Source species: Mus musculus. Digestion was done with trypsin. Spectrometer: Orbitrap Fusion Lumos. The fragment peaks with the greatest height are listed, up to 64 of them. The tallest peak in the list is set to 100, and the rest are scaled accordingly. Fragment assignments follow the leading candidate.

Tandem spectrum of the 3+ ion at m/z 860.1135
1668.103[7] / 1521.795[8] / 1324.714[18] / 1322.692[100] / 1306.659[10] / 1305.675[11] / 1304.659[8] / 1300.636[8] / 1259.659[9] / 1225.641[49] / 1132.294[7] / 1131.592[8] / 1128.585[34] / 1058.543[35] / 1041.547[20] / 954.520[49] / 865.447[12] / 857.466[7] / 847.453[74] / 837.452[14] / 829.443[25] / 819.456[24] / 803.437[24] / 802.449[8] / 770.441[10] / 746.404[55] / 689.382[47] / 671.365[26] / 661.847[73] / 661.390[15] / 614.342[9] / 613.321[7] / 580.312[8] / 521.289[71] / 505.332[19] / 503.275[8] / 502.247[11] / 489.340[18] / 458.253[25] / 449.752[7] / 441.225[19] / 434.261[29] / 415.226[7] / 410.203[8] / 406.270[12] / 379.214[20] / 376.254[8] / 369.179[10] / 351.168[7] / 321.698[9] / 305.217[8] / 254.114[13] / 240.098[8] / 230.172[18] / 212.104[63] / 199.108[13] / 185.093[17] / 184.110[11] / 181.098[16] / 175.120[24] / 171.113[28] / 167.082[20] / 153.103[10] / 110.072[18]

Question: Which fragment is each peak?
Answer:
  175.120 y1 +R
  458.253 y3 +PW
  614.342 y5 +GV
  671.365 y6 +G
  770.441 y7 +V
  857.466 y8 +S
  954.520 y9 +P
  1041.547 y10 +S
  1128.585 y11 +S
  1225.641 y12 +P
  613.321 y12^2
  1322.692 y13 +P
  661.847 y13^2
  434.261 b1 +(tmtpro)-E
  521.289 b2 +S
  689.382 b4 +PA
  746.404 b5 +G
  847.453 b6 +T
  1058.543 b8 +PN
  441.225 y3-NH3
  1305.675 y13-NH3
  503.275 b2-H2O
  829.443 b6-H2O
  406.270 a1
  661.390 a4
  819.456 a6
  167.082 internal SP-H2O
  171.113 internal TP-CO
  181.098 internal TP-H2O
  184.110 internal PN-CO
  185.093 internal SP
  199.108 internal TP
  212.104 internal PN
  369.179 internal PPSS
  410.203 internal TPNP
  305.217 cleaved tag

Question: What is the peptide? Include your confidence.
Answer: (tmtpro)-ESPAGTPNPTPPSSPSVGGVPWR 99%

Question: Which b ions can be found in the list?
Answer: b1, b2, b4, b5, b6 and b8.